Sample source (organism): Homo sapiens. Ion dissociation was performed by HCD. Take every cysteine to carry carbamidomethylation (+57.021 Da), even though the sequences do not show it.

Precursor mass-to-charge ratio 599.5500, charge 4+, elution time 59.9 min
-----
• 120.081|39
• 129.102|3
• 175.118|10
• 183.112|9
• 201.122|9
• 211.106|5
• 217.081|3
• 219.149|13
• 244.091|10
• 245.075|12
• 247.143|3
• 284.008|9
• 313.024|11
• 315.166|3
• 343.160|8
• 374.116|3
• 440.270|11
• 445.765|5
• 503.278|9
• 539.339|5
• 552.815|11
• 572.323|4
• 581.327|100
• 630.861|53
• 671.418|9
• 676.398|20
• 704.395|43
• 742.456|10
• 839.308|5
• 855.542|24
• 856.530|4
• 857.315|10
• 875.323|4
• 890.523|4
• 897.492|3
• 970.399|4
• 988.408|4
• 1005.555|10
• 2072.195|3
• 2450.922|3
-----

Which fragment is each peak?
Imm-F 120.081; y1 175.118; a2 201.122; b2-18 211.106; int. DT 217.081; int. FV-28 219.149; int. ED 245.075; int. FV 247.143; int. EDE 374.116; y3 440.270; y7(2+) 445.765; y8(2+) 503.278; y4 539.339; y9(2+) 552.815; y10-18(2+) 572.323; y10(2+) 581.327; y11(2+) 630.861; y5 676.398; y12(2+) 704.395; b8-18 857.315; b8 875.323; y7 890.523; y16(2+) 897.492; b9-18 970.399; b9 988.408; y8 1005.555

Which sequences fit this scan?
1. EVEDEEGSLFVGVDTIHVHKR 99%

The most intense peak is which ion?
Peak m/z 581.327 -> y10(2+): the last 10 residues (GVDTIHVHKR), charge 2+.

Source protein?
Chymotrypsin-C (CTRC, Q99895), residues 92 to 112.

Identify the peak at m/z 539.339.
Identity of m/z 539.339: y4 - the last 4 residues (VHKR), charge 1+.